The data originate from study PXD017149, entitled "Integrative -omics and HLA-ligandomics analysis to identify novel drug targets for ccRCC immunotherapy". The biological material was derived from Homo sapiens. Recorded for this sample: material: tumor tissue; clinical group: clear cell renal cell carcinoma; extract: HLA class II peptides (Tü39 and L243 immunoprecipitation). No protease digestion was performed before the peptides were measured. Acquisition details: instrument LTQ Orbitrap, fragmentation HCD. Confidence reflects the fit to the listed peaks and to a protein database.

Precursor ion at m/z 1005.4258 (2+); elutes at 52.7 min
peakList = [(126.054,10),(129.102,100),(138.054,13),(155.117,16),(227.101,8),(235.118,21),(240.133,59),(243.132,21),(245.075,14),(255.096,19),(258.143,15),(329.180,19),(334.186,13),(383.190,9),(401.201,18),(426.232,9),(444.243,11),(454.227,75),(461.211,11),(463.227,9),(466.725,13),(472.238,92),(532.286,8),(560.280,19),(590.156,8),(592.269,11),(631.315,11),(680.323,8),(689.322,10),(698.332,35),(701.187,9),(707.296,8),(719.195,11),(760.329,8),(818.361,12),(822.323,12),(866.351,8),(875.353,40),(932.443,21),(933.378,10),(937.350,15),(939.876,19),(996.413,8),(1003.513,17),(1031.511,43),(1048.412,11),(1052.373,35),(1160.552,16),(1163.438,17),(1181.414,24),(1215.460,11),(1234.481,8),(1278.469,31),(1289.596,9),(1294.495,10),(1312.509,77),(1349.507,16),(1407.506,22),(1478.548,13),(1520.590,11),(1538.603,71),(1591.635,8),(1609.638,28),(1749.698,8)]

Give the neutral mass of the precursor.
In daltons, 2008.837, from (m/z − 1.00728) × 2.

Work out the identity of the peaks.
1215.460 (y10), 1312.509 (y11 +P), 1538.603 (y13 +PE), 1609.638 (y14 +A), 401.201 (b3 +(+42.01)-TEK), 472.238 (b4 +A), 698.332 (b6 +PE), 932.443 (b8 +PH), 466.725 (b8 2+), 1031.511 (b9 +V), 1160.552 (b10 +E), 1289.596 (b11 +E), 760.329 (b13 2+ +DD), 1749.698 (b15 +DD), 875.353 (b15 2+), 939.876 (b16 2+ +E), 243.132 (y2-H2O), 1294.495 (y11-H2O), 1520.590 (y13-H2O), 1591.635 (y14-H2O), 255.096 (b2-H2O), 383.190 (b3-H2O), 454.227 (b4-H2O), 680.323 (b6-H2O), 866.351 (b15-H2O 2+), 444.243 (a4), 1003.513 (a9), 996.413 (precursor-H2O 2+), 227.101 (internal PE), 235.118 (internal PH), 240.133 (internal EK-H2O), 245.075 (internal ED), 258.143 (internal EK), 329.180 (internal EKA), 334.186 (internal PHV), 426.232 (internal EKAP), 461.211 (internal PEPH), 463.227 (internal EPHV), 560.280 (internal PEPHV), 592.269 (internal PHVEE), 689.322 (internal PEPHVE), 707.296 (internal PHVEED)

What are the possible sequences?
#1 (+42.01)-TEKAPEPHVEEDDDDEL | very high, 99%